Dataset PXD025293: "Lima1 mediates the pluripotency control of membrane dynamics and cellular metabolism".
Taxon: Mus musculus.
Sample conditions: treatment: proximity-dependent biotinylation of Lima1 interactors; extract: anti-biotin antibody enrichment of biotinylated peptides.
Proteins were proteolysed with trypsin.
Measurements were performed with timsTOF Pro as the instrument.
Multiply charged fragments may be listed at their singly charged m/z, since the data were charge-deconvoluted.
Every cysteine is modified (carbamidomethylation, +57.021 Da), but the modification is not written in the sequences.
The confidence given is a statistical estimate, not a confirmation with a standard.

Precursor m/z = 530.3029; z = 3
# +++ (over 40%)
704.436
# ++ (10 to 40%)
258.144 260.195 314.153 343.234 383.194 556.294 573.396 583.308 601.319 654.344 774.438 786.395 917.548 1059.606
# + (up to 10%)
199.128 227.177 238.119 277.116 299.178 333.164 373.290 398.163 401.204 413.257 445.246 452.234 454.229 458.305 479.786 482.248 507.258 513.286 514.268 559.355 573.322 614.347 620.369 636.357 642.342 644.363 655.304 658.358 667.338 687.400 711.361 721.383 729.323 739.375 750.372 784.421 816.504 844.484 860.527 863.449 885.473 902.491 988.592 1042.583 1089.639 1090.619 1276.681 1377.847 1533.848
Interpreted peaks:
| m/z | ion |
|---|---|
| 227.177 | int. LI |
| 258.144 | b3 |
| 260.195 | y2 |
| 401.204 | int. GLET |
| 445.246 | int. MTVL |
| 573.322 | a6 |
| 573.396 | y5 |
| 583.308 | b6-H2O |
| 601.319 | b6 |
| 654.344 | b7-H2O |
| 704.436 | y6 |
| 711.361 | b8-H2O |
| 786.395 | b9 |
| 860.527 | y8 |
| 885.473 | b10 |
| 917.548 | y9 |
| 988.592 | y10 |
| 1089.639 | y11 |
ID: SLGLETAGGVMTVLIK [low, 50%] / SLGIETAGGVMTVLIK [low, 50%]
These differ only by I and L, which have the same mass.
Precursor neutral mass: 1587.887 Da